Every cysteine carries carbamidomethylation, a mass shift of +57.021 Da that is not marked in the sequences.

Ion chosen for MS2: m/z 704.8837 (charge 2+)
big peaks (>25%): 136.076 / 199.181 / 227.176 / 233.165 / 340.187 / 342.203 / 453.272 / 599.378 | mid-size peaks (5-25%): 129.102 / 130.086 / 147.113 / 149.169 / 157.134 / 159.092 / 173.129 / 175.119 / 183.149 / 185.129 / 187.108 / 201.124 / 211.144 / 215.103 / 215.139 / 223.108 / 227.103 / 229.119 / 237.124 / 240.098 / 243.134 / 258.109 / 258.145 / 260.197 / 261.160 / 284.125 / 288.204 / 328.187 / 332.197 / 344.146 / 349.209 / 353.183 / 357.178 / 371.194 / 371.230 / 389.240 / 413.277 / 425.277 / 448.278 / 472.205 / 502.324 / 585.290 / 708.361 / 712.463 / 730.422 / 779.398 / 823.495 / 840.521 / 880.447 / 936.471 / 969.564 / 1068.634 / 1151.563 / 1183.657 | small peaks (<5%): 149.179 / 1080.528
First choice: VTYTEAIEILEK
Reliability: 90%
Not ruled out: n/a
Monoisotopic mass: 1407.7497 Da
Precursor error: +2.2 ppm
Explained intensity: 15%
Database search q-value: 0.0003
From protein: Asparagine--tRNA ligase (asnS, Q8RH70)
Protein positions: 306-317
Protein's organism: Fusobacterium nucleatum
Measured neutral mass: 1407.753 Da
Residues the ladder does not order: V1-T2, Y3-E8, L10-E11
Annotated peaks:
129.102,y(1)-H2O
130.086,y(1)-NH3
136.076,Y immonium
147.113,y(1)
173.129,a(2)
201.124,b(2)
258.145,y(2)-H2O
371.230,y(3)-H2O
389.240,y(3)
502.324,y(4)
Probably co-isolated: ILDVEQLPLEIK [z=2] - b(2) 227.176, y(2) 260.197, b(3) 342.203, y(5) 599.378, y(6) 712.463, y(7) 840.521, y(8) 969.564, y(9) 1068.634, y(10) 1183.657

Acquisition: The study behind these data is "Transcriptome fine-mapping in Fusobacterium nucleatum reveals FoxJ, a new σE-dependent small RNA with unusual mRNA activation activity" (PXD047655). Species of origin: Fusobacterium nucleatum subsp. nucleatum ATCC 23726. Sample conditions: strain: ATCC 23726; material: cells; genome: NZ_CP028109.1. Enzyme: trypsin. Fragmentation was carried out by HCD, with Orbitrap Fusion as the instrument.